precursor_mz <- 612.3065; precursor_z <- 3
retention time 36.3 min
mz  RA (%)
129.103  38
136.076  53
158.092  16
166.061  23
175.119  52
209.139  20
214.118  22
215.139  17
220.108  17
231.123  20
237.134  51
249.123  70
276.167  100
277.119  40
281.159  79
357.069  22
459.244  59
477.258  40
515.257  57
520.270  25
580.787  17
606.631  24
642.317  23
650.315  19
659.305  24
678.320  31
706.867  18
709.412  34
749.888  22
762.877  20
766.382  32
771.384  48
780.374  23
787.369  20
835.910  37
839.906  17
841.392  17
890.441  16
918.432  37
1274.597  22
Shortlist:
#1 FEELRNEIQDRETR: 0.90
PTMs: none | Calculated monoisotopic mass: 1833.8969 Da | Error: +0.4 ppm | Intensity explained: 58% | Backbone bonds with an ion: 7 of 13 | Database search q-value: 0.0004 | Protein: Peroxidasin (DPMN_039541, A0A9D4CW58) | Location: 731-744 | Species: Dreissena polymorpha | Precursor neutral mass: 1833.898 Da
Labelled peaks: y1-NH3 = 158.092, y1 = 175.119, a2 = 249.123, y2 = 276.167, b2 = 277.119, y4(2+) = 281.159, y7(2+) = 459.244, y11(3+) = 477.258, y12(3+) = 520.270, y9(2+) = 580.787, precursor-NH3(3+) = 606.631, y5-NH3 = 659.305, y11-NH3(2+) = 706.867, b6-H2O = 771.384, b12(2+) = 780.374, y6-NH3 = 787.369, y13-NH3(2+) = 835.910, a7 = 890.441, b7 = 918.432, b10 = 1274.597

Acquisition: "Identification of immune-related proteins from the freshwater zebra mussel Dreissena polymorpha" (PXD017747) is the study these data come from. The sample originates from Dreissena polymorpha. The protease here was trypsin. The mass spectrometer used for acquisition was Q Exactive HF.